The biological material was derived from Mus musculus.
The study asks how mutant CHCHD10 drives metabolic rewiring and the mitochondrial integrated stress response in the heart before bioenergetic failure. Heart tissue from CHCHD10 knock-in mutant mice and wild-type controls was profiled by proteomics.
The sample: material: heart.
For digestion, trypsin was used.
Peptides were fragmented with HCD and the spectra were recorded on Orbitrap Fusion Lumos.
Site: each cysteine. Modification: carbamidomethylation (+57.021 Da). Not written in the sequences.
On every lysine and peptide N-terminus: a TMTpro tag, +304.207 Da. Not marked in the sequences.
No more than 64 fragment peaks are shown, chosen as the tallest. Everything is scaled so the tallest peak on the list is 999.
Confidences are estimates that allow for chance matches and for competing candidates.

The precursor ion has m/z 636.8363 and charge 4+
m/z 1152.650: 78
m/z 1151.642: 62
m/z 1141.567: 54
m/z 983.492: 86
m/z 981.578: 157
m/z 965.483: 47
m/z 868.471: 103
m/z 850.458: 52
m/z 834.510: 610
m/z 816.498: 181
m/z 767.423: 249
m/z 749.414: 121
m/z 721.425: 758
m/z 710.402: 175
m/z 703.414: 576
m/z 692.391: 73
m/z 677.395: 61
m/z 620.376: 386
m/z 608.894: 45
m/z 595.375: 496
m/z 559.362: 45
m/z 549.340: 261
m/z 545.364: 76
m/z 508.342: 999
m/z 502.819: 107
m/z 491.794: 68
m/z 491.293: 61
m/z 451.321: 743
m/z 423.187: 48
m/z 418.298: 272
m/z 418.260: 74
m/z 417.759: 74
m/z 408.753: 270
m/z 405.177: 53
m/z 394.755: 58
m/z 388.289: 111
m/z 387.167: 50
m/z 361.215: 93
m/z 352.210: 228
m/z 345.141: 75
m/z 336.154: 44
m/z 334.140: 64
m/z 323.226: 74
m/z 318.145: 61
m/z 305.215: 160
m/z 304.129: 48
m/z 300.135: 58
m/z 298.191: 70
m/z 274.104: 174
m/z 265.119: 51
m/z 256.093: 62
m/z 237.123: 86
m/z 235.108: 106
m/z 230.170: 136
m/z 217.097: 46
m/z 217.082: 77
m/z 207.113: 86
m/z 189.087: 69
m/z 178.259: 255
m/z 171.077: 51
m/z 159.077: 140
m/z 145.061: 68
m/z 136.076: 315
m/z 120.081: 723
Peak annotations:
451.321 y1
508.342 y2
595.375 y3
298.191 y3²⁺
710.402 y4
767.423 y5
868.471 y6
983.492 y7
1141.567 y9
418.298 b1
549.340 b2
620.376 b3
721.425 b4
834.510 b5
981.578 b6
692.391 y4-H2O
749.414 y5-H2O
850.458 y6-H2O
965.483 y7-H2O
703.414 b4-H2O
816.498 b5-H2O
1151.642 b8-H2O
145.061 int(SG)
159.077 int(AS)
171.077 int(ST-H2O)
189.087 int(ST)
207.113 int(FS-CO)
217.082 int(DT)
217.097 int(FS-H2O)
235.108 int(FS)
237.123 int(TY-CO)
256.093 int(SAD-H2O)
265.119 int(TY)
274.104 int(SAD)
318.145 int(FST-H2O)
336.154 int(FST)
345.141 int(ASAD)
423.187 int(STYA)
120.081 immonium F
136.076 immonium Y
305.215 cleaved tag
1152.650 b8-H2O M+1
Proposed sequence: LMATLFSTYASADTGDSGK
Conf.: near certain, 99%
Also possible: -
Modified residues: only the fixed ones | Calculated mass: 2543.3075 Da | Precursor mass error: +3.4 ppm | Intensity explained: 81% | Cleavages seen: 14 of 18 | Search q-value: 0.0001 | Organism: Mus musculus | Neutral mass: 2543.316 Da | Stretches of unproven order: S7-A10, S11-A12